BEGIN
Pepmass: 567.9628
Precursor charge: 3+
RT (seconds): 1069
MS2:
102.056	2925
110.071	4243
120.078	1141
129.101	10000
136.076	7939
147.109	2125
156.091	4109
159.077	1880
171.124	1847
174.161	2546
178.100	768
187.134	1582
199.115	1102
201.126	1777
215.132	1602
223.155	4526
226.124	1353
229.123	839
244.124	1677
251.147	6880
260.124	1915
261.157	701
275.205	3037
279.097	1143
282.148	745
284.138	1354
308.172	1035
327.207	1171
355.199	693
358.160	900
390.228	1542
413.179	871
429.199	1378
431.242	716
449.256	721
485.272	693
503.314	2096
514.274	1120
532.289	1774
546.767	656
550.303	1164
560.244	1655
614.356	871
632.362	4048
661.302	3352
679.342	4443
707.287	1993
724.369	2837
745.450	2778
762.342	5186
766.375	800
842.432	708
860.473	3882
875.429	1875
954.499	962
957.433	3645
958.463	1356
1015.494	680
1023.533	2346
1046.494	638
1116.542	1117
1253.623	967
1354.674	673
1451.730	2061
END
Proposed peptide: HLPTTEYDIEIDKK, 99%
Mods: none
Elemental formula: C76H120N18O26
Calculated monoisotopic mass: 1700.8621 Da
Bond coverage: 11 of 13
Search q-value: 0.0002
Precursor neutral mass: 1700.867 Da
Residues whose order the peaks leave open: H1-L2
Fragment assignments: {"immonium E": 102.056, "immonium H": 110.071, "y(1)-H2O": 129.101, "immonium Y": 136.076, "a(2)": 223.155, "b(2)": 251.147, "y(2)": 275.205, "int(YD)": 279.097, "y(5)-NH3++": 308.172, "int(DIE)": 358.160, "y(3)": 390.228, "int(PTTE)": 429.199, "b(4)-H2O": 431.242, "b(4)": 449.256, "y(4)": 503.314, "b(5)-H2O": 532.289, "b(5)": 550.303, "y(5)-H2O": 614.356, "y(5)": 632.362, "b(6)": 679.342, "int(PTTEYD)": 707.287, "y(6)": 745.450, "y(7)": 860.473, "b(8)": 957.433, "y(8)": 1023.533, "y(10)": 1253.623, "y(11)": 1354.674, "y(12)": 1451.730}

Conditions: Proteins were proteolysed with trypsin.